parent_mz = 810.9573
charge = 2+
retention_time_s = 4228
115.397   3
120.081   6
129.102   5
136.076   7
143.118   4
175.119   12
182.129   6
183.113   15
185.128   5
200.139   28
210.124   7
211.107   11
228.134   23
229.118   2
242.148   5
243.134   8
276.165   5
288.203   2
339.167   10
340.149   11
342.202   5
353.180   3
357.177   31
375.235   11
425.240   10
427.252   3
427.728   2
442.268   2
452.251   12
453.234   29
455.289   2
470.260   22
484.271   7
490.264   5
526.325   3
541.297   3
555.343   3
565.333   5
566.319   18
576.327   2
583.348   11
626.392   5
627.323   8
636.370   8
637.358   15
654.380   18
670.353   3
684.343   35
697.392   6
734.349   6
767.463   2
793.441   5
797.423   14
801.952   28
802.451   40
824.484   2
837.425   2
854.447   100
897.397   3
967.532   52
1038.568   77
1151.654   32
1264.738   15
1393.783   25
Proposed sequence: QVELLAIGIGHDVTR, 0.99
Mods: none | Bonds covered: 13 of 14 | Source protein: Cobaltochelatase subunit CobT (Pden_2191, A1B439) | Protein positions: 563-577
Peak identities: 175.12 = y1, 185.13 = int(LA), 200.14 = a2, 210.12 = b2-H2O, 211.11 = b2-NH3, 228.13 = b2, 229.12 = int(VE), 242.15 = int(AIG), 243.13 = int(EL), 276.17 = y2, 339.17 = b3-H2O, 340.15 = b3-NH3, 342.20 = int(VEL), 357.18 = b3, 375.24 = y3, 427.25 = int(ELLA), 427.73 = y8^2+, 442.27 = a4, 452.25 = b4-H2O, 453.23 = b4-NH3, 455.29 = int(VELL), 470.26 = b4, 484.27 = y9^2+, 490.26 = y4, 565.33 = b5-H2O, 576.33 = y11^2+, 583.35 = b5, 626.39 = a6, 627.32 = y5, 636.37 = b6-H2O, 637.36 = b6-NH3, 654.38 = b6, 684.34 = y6, 697.39 = y13^2+, 767.46 = b7, 797.42 = y7, 801.95 = parent-H2O^2+, 802.45 = parent-NH3^2+, 824.48 = b8, 837.43 = y8-NH3, 854.45 = y8, 967.53 = y9, 1038.57 = y10, 1151.65 = y11, 1264.74 = y12, 1393.78 = y13

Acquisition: Origin (species): Paracoccus denitrificans SD1. Recorded for this sample: material: cells. Cleaved with trypsin. The fragmentation method was HCD, and the measurements were made on Orbitrap Exploris 480.